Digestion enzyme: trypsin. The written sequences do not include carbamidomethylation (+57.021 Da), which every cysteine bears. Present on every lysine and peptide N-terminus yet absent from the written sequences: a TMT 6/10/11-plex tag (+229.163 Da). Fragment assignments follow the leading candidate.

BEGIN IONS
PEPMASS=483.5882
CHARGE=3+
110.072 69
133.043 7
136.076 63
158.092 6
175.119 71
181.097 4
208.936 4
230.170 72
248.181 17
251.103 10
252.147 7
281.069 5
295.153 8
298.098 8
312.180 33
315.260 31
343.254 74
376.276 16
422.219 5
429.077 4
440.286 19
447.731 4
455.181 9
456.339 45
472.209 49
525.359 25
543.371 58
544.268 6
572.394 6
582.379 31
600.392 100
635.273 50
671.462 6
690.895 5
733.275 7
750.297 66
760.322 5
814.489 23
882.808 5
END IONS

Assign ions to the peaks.
- 175.12: y1
- 312.18: y2
- 472.21: y3
- 635.27: y4
- 750.30: y5
- 343.25: b1
- 456.34: b2
- 543.37: b3
- 600.39: b4
- 814.49: b6
- 158.09: y1-NH3
- 295.15: y2-NH3
- 455.18: y3-NH3
- 733.28: y5-NH3
- 525.36: b3-H2O
- 582.38: b4-H2O
- 315.26: a1
- 572.39: a4
- 298.10: int. CH
- 110.07: imm H
- 133.04: imm C(cam)
- 136.08: imm Y
- 230.17: tag ion

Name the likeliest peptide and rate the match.
ILSGVDYCHR (almost certain)

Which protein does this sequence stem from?
5'-AMP-activated protein kinase catalytic subunit alpha-1 (PRKAA1, Q13131), residues 134 to 143.

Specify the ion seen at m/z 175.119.
At m/z 175.119 the ion is y1, which denotes the last residue (R), charge 1+.

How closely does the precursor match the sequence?
Error -1.2 ppm vs. calculated m/z 483.5888.